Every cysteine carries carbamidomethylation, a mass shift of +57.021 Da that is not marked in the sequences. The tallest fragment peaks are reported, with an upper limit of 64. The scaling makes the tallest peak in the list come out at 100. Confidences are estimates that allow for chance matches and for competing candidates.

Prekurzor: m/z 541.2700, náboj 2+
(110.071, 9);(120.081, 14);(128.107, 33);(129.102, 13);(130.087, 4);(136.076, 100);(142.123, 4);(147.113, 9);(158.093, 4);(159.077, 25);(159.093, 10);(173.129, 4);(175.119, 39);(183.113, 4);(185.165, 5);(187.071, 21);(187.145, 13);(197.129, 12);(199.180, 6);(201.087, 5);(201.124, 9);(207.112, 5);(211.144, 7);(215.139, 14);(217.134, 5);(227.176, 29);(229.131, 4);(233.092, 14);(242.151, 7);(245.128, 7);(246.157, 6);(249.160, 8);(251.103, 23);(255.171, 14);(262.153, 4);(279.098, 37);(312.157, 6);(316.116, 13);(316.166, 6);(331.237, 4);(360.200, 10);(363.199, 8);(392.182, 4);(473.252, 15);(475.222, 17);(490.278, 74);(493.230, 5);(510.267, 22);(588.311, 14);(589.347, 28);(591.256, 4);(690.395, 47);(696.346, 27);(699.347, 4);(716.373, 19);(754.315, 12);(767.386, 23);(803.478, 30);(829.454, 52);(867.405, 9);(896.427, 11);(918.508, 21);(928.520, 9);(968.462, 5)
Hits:
#1 LTIYDWDR: 99%
Precursor mass error: +1.3 ppm | Intensity explained: 24% | Bonds covered: 5 of 7 | Taxon: Homo sapiens | Neutral mass: 1080.525 Da | Order not shown by the fragments: D5-D7
Fragment ions: 136.076 is imm(Y), 158.093 is y1-17, 159.093 is imm(W), 175.119 is y1, 187.145 is a2, 197.129 is b2-18, 215.139 is b2, 392.182 is internal IYD, 493.230 is internal TIYD, 588.311 is b5-18, 591.256 is y4, 754.315 is y5, 867.405 is y6, 968.462 is y7

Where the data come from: Organism of origin: Homo sapiens. Sample conditions: material: integrin adhesion complexes from keratinocytes; time: 72 h culture; extract: DTBP-crosslinked integrin adhesion complex isolation, in-gel trypsin digestion. Digestion enzyme: trypsin. The mass spectrometer used for acquisition was Q Exactive HF.